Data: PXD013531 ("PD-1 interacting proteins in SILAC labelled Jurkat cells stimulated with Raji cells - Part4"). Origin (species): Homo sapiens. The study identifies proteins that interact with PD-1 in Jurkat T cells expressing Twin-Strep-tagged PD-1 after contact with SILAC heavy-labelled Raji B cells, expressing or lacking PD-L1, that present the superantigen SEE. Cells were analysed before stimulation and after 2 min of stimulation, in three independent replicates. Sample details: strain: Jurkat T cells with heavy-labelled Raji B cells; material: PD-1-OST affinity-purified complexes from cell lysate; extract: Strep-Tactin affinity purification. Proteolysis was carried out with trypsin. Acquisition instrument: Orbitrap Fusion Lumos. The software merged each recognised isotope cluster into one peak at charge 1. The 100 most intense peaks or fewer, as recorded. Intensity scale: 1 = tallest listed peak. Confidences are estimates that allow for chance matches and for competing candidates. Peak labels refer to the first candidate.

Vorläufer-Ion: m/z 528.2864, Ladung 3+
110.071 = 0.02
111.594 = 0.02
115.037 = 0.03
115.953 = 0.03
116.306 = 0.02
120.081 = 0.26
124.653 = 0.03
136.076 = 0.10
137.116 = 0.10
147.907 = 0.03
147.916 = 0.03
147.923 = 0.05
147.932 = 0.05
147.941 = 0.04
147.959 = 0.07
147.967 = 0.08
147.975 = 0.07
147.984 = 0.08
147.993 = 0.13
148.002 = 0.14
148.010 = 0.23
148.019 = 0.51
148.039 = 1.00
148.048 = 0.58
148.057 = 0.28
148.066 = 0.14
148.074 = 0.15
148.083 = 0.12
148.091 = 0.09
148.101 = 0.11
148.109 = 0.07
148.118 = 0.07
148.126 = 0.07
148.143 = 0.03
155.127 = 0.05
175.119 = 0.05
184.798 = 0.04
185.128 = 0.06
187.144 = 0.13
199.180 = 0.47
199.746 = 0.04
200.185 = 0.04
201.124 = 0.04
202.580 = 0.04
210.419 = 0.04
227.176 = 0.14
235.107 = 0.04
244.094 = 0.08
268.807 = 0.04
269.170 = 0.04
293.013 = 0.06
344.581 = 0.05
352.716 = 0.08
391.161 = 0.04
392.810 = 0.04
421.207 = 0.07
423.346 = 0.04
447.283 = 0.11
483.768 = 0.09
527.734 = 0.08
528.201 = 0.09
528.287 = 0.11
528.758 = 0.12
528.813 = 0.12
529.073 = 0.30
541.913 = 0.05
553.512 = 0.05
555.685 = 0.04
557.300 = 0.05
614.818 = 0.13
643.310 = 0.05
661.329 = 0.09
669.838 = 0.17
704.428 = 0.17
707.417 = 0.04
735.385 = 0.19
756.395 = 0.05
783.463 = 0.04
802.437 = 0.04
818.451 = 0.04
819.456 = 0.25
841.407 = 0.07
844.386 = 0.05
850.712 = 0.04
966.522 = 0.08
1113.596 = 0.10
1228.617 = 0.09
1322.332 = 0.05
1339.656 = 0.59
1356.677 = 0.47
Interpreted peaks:
1339.656: y12-NH3
199.180: a2
1356.677: y12
120.081: F immonium
735.385: y13²⁺
669.838: y12-H2O²⁺
227.176: b2
614.818: b11²⁺
528.287: parent³⁺
1113.596: b10
1228.617: b11
185.128: y1
557.300: b10²⁺
818.451: b8
200.185: a2 iso1
Proposed peptide: LIAQGSFTER(+10.01)DAVR(+10.01)
Reliability: very high, 98%
Modifications: a heavy SILAC label on R10 and a heavy SILAC label on R14
Theoretical neutral mass: 1581.8378 Da
Precursor mass error: -0.3 ppm
Matched intensity: 27%
Cleavages seen: 6 of 13
Protein match: Serine/threonine-protein kinase H2 (PSKH2, Q96QS6)
Order taken from the database: A3-T8, E9-R10, A12-V13